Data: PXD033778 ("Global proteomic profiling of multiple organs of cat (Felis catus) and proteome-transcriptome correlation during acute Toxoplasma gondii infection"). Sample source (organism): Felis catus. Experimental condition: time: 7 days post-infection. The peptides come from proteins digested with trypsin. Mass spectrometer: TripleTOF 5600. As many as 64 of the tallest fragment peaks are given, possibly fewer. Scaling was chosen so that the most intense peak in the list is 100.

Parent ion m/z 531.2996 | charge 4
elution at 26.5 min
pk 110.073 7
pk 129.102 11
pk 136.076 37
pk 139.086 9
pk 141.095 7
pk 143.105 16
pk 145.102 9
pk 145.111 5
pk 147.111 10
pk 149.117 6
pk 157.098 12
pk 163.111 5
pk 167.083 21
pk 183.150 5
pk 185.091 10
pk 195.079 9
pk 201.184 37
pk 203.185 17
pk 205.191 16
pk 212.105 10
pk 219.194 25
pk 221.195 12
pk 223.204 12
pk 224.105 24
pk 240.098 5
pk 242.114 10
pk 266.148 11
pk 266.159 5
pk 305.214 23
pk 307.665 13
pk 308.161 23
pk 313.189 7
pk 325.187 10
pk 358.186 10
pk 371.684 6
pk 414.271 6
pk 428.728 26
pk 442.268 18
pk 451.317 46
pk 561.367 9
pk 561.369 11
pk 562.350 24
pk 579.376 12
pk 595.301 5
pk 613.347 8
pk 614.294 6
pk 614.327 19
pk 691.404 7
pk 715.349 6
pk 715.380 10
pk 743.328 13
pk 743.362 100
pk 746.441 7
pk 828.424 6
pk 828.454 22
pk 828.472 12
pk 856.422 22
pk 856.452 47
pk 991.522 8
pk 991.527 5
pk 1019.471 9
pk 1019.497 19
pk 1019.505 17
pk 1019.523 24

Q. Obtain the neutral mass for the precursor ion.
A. 2121.169 Da, calculated as (m/z − 1.00728) × 4.

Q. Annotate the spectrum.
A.
451.317: y1 +K[+304.2054]
579.376: y2 +Q
442.268: b1 +[+304.2054]-H
614.327: b3 +GD
307.665: b3^2+
743.362: b4 +E
856.452: b5 +I
428.728: b5^2+
1019.505: b6 +Y
561.367: y2-H2O
562.350: y2-NH3
414.271: a1
828.454: a5
991.522: a6
224.105: int. PSG-H2O
242.114: int. PSG
110.073: immonium H
136.076: immonium Y
305.214: cleaved tag

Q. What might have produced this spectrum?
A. [+304.2054]-HGDEIYIAPSGVQK[+304.2054] (almost certain)

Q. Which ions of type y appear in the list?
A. y1 and y2.

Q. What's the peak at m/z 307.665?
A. For m/z 307.665, the assignment is b3^2+: the first 3 residues (HGD), charge 2+.